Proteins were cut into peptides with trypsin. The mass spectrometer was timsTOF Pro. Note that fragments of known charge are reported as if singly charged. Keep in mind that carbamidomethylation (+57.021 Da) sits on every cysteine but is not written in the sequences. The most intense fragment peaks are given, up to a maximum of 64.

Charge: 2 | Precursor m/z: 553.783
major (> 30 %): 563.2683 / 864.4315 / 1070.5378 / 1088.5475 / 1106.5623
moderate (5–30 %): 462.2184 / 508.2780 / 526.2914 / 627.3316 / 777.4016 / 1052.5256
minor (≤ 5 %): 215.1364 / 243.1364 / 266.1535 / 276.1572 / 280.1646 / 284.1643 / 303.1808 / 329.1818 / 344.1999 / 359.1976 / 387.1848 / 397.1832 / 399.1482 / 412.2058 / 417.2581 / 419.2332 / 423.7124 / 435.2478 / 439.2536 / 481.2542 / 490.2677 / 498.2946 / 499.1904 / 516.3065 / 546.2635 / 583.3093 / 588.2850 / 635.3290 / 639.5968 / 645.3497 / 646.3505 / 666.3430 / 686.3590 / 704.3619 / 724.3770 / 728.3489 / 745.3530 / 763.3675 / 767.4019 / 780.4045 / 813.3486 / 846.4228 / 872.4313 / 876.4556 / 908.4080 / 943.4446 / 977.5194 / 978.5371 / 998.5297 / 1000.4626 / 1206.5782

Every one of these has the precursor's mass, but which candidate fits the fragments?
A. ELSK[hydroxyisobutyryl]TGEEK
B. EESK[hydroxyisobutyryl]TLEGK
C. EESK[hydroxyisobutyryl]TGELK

Chosen: A (ELSK[hydroxyisobutyryl]TGEEK). b and y ion matches: 8 for A, 1 for B and 1 for C.

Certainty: very likely, 90%
Peak labels: 1106.5623 (precursor), 864.4315 (y7), 563.2683 (y5), 462.2184 (y4), 777.4016 (y6), 526.2914 (b4-H2O), 627.3316 (b5-H2O), 276.1572 (y2), 977.5194 (y8), 846.4228 (y7-H2O), 215.1364 (a2), 423.7124 (y7-H2O++), 516.3065 (internal LSK[hydroxyisobutyryl]T), 243.1364 (b2), 387.1848 (y3-H2O), 645.3497 (b5)